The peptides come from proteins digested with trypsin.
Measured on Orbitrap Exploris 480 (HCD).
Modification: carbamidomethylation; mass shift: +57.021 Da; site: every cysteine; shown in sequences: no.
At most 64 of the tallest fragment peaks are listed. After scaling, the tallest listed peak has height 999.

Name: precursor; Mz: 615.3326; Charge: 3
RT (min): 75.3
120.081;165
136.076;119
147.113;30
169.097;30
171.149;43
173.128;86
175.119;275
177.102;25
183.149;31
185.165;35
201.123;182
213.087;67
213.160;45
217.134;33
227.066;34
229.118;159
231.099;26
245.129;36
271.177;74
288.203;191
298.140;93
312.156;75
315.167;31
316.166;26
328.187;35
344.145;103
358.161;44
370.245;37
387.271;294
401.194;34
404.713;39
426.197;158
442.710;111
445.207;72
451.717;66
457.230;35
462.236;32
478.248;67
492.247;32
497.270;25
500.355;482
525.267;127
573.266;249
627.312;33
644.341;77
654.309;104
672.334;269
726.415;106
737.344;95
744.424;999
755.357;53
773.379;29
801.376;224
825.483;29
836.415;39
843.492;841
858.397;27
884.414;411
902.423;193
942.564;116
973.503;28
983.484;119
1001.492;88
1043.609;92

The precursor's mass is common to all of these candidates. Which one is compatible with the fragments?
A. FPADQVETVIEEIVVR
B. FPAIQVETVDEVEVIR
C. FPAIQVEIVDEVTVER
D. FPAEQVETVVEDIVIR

Which one? D, FPAEQVETVVEDIVIR. Tally of matched b and y ions: 4 for A, 7 for B, 4 for C and 16 for D.

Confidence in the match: almost certain
Identified fragments:
  120.081 immonium F
  169.097 internal PA
  173.128 internal TV-28
  175.119 y1
  185.165 internal IV-28
  201.123 internal TV
  213.087 internal ET-18
  213.160 internal IV
  217.134 a2
  229.118 internal VE
  231.099 internal ET
  245.129 b2
  271.177 y2-17
  288.203 y2
  298.140 internal PAE
  316.166 b3
  328.187 internal VVE
  344.145 internal VED
  358.161 internal EDI
  370.245 y3-17
  387.271 y3
  426.197 internal PAEQ
  445.207 b4
  457.230 internal VEDI
  500.355 y4
  525.267 internal PAEQV
  573.266 b5
  644.341 a6
  654.309 internal PAEQVE
  672.334 b6
  726.415 y6-18
  744.424 y6
  773.379 a7
  801.376 b7
  825.483 y7-18
  843.492 y7
  884.414 b8-18
  902.423 b8
  942.564 y8
  973.503 a9
  983.484 b9-18
  1001.492 b9
  1043.609 y9